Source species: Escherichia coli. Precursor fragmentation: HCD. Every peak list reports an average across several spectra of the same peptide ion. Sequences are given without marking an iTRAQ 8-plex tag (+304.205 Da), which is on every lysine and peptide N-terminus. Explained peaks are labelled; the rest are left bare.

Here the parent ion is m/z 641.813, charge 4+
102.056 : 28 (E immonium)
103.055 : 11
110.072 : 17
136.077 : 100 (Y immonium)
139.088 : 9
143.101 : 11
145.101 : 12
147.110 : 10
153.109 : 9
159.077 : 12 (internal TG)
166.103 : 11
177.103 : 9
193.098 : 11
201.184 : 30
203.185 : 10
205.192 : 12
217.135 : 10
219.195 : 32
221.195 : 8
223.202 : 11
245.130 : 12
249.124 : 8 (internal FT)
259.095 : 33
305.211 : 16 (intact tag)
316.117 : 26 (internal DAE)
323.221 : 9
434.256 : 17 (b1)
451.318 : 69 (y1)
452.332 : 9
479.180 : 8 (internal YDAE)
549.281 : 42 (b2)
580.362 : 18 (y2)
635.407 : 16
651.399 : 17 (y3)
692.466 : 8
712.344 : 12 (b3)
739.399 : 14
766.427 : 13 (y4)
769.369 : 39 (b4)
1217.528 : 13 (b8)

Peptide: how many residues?
17 residues long.

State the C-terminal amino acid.
Lysine, i.e. K.

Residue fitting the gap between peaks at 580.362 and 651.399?
The spacing of 71.037 matches alanine (A), whose residue mass is 71.037.

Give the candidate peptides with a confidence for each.
- EDYGFEDGLFTGYDAEK: 0.99

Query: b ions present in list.
b1, b2, b3, b4 and b8.

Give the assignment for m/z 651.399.
You are looking at y3 at m/z 651.399, which corresponds to the last 3 residues (AEK), charge 1+.

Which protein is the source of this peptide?
Formate dehydrogenase-O major subunit (fdoG, P32176), residues 314 to 330.

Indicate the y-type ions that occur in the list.
y1, y2, y3 and y4.